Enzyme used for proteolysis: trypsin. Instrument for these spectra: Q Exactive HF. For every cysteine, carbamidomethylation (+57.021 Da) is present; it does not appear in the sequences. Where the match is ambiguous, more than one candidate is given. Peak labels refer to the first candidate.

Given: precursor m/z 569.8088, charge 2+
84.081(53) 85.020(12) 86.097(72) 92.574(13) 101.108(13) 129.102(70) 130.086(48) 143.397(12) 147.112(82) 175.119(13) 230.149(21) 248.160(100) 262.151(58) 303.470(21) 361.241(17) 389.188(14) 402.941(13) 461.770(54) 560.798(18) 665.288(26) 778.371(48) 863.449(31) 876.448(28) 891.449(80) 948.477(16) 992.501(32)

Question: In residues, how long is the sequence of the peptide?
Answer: Peptide length = 9 residues.

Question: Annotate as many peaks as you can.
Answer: y1 (147.112); y2 (248.160); y3 (361.241); y7²⁺ (461.770); b5 (665.288); b6 (778.371); b7 (891.449); b8 (992.501); y1-H2O (129.102); y1-NH3 (130.086); y2-H2O (230.149); p-H2O²⁺ (560.798); K-NH3 immonium (84.081); L/I immonium (86.097); K immonium (101.108)

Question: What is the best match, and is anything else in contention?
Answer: SEYREIITK, probability 0.99

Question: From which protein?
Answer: Spore coat protein E (BATR1942_06320, A0ABM5LWF3), residues 2 to 10.

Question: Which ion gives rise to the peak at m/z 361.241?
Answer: The ion at m/z 361.241 is y3, corresponding to the last 3 residues (ITK), charge 1+.

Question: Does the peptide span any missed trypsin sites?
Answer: Missed sites: 1, after R4.